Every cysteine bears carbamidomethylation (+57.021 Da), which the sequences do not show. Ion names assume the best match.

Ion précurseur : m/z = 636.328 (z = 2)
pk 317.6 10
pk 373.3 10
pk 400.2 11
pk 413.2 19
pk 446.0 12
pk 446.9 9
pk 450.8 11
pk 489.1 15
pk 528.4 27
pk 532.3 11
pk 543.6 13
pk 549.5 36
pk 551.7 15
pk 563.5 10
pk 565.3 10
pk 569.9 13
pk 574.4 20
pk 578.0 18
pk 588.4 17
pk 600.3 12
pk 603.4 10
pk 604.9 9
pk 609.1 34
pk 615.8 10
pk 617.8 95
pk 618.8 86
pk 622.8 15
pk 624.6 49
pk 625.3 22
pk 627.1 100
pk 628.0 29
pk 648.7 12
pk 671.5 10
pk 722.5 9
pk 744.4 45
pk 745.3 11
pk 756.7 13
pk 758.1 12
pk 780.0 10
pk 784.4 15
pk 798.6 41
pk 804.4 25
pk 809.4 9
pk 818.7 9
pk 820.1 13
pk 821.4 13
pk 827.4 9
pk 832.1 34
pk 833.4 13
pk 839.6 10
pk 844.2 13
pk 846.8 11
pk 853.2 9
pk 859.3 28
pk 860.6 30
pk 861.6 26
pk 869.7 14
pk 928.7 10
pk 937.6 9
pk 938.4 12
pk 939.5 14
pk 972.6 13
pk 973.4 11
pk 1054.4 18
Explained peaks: 413.2 b4; 528.4 b5; 625.3 b6; 627.1 parent-H2O 2+; 744.4 y7; 745.3 y7 isotope; 859.3 y8; 938.4 b9-NH3; 972.6 y9
Plausible peptides:
1. GLELDPSNEGLK	high
Modified residues: none
Chemical formula: C54H90N14O21
Calculated mass: 1270.6405 Da
Bond coverage: 4 of 11
Order not shown by the fragments: G1-E3, S7-K12

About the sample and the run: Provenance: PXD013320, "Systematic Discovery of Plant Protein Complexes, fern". Sample origin: Ceratopteris richardii. Digestion of the proteins employed trypsin. Recorded on Orbitrap Fusion. Low-resolution MS/MS; allow 0.5 m/z on fragment masses.